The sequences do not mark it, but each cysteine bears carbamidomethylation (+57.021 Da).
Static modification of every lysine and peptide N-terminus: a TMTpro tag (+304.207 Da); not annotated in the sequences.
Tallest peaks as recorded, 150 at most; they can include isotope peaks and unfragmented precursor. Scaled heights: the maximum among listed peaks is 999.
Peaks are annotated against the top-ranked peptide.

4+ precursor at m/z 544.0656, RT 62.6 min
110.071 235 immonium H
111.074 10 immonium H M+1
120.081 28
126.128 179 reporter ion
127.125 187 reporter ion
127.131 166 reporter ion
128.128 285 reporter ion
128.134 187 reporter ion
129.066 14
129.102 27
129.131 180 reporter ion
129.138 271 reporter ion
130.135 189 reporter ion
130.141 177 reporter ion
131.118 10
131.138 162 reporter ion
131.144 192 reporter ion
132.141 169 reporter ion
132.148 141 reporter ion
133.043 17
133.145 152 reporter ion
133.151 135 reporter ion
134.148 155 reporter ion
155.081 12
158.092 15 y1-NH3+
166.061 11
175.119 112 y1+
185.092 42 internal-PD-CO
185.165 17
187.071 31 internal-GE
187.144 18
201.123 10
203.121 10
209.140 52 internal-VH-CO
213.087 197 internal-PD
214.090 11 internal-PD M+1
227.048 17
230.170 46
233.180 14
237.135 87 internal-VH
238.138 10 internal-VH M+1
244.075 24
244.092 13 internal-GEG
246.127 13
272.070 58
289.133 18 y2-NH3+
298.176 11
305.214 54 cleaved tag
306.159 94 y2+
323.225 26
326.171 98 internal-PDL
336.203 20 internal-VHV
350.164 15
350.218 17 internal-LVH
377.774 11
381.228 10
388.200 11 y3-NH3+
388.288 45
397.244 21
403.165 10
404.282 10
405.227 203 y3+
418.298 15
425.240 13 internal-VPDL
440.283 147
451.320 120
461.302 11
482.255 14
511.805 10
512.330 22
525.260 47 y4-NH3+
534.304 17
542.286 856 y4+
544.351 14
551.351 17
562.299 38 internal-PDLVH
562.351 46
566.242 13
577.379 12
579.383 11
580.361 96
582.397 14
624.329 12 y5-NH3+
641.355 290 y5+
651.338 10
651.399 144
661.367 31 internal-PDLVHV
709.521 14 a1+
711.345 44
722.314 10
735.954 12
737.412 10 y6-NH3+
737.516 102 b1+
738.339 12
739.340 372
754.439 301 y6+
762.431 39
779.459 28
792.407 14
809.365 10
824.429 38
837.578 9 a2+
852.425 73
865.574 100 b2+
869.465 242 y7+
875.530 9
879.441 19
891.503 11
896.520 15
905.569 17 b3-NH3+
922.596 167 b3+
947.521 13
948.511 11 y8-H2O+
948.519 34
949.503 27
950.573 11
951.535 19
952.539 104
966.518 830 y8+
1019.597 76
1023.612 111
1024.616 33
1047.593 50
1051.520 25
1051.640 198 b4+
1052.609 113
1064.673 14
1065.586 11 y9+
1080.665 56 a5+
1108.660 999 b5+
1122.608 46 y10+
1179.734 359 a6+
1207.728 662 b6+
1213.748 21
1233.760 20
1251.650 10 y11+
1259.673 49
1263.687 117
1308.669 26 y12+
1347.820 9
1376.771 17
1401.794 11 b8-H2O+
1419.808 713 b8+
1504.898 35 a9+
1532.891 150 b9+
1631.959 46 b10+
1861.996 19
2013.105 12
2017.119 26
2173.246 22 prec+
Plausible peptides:
- KQGEGVPDLVHVMR (0.99)
Modifications: only the fixed ones
Molecular formula: C83[13C]14H163N23[15N]4O26S
Calculated monoisotopic mass: 2172.2334 Da
Precursor error: -0.1 ppm
Share of listed intensity explained: 79%
Bond coverage: 13 of 13
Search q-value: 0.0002
From protein: Protein phosphatase 1A (Ppm1a, P20650)
Position in protein: 322-335
Observed mass: 2172.233 Da
Stretches of unproven order: none

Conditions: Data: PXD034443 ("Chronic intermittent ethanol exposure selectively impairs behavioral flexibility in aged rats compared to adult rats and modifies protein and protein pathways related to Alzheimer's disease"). Organism of origin: Rattus norvegicus. Recorded for this sample: material: hippocampus; time: young adult (8 weeks old at start); tmt mix: ethanol gavage and water gavage rats; fraction: 7. Proteolytic enzyme: trypsin. The instrument was Q Exactive HF.